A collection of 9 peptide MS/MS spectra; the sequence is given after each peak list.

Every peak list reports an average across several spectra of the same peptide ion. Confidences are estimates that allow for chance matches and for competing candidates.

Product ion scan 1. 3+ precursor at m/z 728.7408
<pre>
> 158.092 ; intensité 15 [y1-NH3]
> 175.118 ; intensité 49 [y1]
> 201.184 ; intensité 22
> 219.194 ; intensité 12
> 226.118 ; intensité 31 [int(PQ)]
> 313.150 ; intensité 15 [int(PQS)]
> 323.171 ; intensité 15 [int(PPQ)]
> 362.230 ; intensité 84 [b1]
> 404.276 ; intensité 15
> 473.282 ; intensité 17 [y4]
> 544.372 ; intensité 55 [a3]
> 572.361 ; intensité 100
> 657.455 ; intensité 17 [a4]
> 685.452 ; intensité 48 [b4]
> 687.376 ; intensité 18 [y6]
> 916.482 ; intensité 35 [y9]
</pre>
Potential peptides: {"[iTRAQ8plex]-GPIIFNPPQSAADVAQVR": "fairly confident"}
Order not shown by the fragments: P2-I4, F5-Q9, S10-A12, D13-V14, A15-V17

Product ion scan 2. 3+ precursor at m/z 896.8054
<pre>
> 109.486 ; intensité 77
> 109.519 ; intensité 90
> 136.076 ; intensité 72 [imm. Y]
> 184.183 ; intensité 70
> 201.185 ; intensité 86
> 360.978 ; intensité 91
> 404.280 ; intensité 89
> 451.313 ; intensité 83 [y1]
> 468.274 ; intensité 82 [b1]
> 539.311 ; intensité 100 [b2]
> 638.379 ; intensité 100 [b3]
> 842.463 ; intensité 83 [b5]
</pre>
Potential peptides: {"[iTRAQ8plex]-YAVFGYVTDNEDFLADLK[iTRAQ8plex]": "fairly confident"}
Order not shown by the fragments: F4-G5, Y6-L17

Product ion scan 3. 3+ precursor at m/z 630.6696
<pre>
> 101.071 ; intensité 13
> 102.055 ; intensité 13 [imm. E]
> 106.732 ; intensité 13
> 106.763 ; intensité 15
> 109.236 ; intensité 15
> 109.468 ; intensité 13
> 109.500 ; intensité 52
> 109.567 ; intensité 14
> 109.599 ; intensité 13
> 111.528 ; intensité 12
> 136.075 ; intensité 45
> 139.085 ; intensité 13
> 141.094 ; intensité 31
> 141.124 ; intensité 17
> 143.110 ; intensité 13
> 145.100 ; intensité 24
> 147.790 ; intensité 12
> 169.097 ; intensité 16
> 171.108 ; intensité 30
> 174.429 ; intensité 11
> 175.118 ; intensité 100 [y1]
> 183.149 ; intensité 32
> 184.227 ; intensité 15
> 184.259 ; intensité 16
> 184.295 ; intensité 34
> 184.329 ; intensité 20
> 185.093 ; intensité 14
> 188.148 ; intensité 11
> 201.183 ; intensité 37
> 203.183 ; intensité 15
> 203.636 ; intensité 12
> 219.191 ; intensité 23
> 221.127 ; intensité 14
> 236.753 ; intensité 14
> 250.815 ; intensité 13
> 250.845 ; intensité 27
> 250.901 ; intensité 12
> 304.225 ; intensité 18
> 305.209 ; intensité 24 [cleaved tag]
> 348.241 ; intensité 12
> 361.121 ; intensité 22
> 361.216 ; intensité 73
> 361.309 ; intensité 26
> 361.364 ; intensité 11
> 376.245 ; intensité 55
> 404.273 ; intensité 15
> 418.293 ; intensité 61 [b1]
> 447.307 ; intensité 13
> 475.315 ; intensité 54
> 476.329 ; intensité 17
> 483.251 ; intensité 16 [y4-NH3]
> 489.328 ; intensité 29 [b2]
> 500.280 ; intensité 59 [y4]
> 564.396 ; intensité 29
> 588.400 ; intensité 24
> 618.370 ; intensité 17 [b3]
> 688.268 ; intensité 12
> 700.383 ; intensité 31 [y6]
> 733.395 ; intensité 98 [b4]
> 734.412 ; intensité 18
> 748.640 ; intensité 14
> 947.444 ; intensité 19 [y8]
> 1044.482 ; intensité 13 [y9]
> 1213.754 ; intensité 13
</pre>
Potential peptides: {"[iTRAQ8plex]-IAEDIPSC[Carbamidomethyl]SLPIDR": "confident"}
Order not shown by the fragments: S7-C8, S9-L10, P11-D13

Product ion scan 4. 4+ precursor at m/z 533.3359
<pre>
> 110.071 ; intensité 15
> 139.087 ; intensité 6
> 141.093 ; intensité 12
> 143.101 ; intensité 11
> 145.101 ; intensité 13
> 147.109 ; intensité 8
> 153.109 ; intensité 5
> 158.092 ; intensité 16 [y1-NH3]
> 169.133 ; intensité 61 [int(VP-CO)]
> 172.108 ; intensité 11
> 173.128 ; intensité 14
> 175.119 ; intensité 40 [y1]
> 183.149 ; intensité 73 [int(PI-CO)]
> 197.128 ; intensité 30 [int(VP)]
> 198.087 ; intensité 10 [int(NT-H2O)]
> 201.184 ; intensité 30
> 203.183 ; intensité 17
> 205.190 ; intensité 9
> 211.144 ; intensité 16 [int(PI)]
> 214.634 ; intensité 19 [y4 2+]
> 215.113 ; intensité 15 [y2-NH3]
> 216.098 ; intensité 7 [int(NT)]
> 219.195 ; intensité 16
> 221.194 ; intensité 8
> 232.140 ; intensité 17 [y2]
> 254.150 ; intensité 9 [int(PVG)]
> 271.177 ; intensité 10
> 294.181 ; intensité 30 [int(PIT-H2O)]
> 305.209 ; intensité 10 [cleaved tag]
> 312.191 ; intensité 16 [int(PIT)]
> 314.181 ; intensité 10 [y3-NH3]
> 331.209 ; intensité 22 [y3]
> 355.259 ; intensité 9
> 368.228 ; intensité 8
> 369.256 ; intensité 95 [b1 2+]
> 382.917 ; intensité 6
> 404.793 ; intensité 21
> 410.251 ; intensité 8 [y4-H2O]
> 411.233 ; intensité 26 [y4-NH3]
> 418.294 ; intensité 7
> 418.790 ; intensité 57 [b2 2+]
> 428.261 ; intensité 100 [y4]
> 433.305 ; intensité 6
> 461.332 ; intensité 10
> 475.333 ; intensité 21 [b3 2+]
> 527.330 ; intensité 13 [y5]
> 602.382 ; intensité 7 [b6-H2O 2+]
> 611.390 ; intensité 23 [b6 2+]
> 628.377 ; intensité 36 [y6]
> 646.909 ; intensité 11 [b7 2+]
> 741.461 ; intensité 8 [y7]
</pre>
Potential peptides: {"[iTRAQ8plex]-K[iTRAQ8plex]VLNTGAPITVPVGR": "confident"}
Order not shown by the fragments: N4-G6

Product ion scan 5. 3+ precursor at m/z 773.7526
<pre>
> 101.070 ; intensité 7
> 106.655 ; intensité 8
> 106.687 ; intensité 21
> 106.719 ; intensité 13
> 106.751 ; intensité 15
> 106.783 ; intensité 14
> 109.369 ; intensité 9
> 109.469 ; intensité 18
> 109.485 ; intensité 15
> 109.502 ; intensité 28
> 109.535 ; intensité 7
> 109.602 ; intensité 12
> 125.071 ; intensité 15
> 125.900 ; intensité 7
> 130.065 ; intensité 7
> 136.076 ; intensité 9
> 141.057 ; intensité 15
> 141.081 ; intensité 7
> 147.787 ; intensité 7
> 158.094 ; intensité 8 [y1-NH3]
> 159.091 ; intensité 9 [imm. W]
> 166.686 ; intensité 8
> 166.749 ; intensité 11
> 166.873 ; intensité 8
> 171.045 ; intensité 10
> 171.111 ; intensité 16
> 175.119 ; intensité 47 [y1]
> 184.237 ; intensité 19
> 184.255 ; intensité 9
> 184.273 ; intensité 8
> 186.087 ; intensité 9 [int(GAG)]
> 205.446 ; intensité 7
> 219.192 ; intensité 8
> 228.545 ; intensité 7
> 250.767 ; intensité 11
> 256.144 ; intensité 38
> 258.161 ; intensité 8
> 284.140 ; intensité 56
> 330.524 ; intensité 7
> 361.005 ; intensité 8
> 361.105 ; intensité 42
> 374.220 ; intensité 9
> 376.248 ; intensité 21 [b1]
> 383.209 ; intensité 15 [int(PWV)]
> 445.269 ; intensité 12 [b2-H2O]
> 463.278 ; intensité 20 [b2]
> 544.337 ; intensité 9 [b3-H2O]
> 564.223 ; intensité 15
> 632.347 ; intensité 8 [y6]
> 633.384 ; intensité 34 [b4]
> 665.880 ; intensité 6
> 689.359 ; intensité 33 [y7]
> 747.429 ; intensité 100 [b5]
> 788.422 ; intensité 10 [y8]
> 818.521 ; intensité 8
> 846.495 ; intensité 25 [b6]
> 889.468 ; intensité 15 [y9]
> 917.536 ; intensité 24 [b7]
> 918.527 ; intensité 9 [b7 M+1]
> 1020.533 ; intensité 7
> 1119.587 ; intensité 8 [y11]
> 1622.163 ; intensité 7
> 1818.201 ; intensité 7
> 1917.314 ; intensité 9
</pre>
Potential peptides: {"[iTRAQ8plex]-ASVANVAPWVMTVGAGTLDR": "confident"}
Order not shown by the fragments: V3-A4, P8-W9, V10-M11, A15-D19

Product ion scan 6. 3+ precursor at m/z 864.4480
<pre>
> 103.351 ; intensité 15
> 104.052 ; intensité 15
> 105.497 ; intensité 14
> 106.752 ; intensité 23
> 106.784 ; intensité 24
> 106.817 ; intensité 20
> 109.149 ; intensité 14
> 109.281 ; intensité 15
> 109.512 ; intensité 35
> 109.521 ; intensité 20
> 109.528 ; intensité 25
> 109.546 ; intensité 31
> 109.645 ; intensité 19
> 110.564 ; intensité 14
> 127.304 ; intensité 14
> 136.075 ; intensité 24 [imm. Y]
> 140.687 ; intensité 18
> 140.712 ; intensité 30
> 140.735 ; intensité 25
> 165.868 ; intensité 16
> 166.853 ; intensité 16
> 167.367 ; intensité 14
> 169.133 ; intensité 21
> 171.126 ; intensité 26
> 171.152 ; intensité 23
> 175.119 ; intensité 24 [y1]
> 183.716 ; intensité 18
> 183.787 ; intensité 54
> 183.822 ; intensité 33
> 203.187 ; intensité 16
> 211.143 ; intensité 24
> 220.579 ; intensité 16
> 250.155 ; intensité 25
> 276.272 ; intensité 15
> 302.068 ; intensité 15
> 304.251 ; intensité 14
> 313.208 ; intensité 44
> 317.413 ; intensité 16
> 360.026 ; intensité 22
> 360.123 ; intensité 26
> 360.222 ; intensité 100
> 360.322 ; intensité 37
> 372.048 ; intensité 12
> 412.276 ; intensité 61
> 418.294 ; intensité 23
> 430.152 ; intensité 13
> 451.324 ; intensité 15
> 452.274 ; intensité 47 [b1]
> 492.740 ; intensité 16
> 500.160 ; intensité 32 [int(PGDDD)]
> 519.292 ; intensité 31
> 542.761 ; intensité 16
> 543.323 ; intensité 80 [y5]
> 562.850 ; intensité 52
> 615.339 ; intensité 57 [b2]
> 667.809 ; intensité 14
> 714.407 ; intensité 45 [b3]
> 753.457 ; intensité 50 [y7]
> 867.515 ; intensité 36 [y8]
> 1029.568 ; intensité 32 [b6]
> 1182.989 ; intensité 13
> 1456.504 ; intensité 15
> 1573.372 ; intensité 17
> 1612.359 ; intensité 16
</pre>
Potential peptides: {"[iTRAQ8plex]-FYVVTDPGDDDPVNPIPGTLR": "fairly confident"}
Order not shown by the fragments: V4-D6, P7-V13, P15-I16, P17-L20

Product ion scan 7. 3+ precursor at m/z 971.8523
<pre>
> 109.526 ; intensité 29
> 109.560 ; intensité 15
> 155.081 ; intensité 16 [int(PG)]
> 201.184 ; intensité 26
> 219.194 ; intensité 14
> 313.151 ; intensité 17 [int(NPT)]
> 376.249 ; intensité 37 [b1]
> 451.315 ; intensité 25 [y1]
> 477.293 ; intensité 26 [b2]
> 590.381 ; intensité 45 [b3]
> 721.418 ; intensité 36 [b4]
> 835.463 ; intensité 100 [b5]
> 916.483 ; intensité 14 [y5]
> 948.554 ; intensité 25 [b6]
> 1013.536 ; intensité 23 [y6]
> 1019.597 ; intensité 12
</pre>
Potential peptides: {"[iTRAQ8plex]-ATLMNIADNPTNVQLPGMYNK[iTRAQ8plex]": "confident"}
Order not shown by the fragments: A7-L15, G17-N20

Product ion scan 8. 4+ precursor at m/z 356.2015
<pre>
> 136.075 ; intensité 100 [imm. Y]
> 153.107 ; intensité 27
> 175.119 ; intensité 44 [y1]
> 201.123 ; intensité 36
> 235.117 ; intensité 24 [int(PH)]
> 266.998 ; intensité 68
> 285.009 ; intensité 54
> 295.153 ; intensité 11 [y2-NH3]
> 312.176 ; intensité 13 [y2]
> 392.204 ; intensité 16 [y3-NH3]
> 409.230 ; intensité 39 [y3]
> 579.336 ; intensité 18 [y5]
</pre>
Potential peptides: {"[iTRAQ8plex]-YFDLGLPHR": "confident"}
Order not shown by the fragments: Y1-L4, G5-L6

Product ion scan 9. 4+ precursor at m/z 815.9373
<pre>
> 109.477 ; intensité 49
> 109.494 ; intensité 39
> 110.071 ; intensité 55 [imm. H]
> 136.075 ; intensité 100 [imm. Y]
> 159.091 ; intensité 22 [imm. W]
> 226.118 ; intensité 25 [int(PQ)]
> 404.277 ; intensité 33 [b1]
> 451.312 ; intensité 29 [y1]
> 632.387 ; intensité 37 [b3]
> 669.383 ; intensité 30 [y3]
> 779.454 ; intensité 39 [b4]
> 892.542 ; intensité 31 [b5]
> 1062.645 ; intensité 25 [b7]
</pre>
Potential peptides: {"[iTRAQ8plex]-VLDFILGWHLAPTTYGDYPQSMK[iTRAQ8plex]": "fairly confident"}
Order not shown by the fragments: L2-D3, L6-G7, W8-Q20, S21-M22

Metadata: The sample was prepared from Arabidopsis thaliana. Peptides were fragmented with HCD.